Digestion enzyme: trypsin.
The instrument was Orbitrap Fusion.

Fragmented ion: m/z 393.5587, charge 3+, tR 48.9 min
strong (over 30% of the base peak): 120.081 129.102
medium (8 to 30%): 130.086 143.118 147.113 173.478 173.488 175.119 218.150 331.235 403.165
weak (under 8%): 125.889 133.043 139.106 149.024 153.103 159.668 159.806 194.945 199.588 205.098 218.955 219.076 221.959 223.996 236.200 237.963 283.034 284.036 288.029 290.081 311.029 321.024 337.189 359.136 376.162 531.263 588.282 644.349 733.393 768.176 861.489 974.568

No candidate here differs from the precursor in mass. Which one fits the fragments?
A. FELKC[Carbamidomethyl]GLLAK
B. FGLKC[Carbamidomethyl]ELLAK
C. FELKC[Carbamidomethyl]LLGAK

Answer: B, FGLKC[Carbamidomethyl]ELLAK. The b and y ions that match come to 3 for A, 7 for B and 2 for C.

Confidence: 99%
Fragment annotation: Imm-F = 120.081, y_1-H2O = 129.102, y_1-NH3 = 130.086, Imm-C(cam) = 133.043, y_1 = 147.113, b_2 = 205.098, y_2 = 218.150, internal C[Carbamidomethyl]E = 290.081, y_3 = 331.235, internal C[Carbamidomethyl]EL = 403.165, internal LKC[Carbamidomethyl]E = 531.263, y_6 = 733.393, y_7 = 861.489, y_8 = 974.568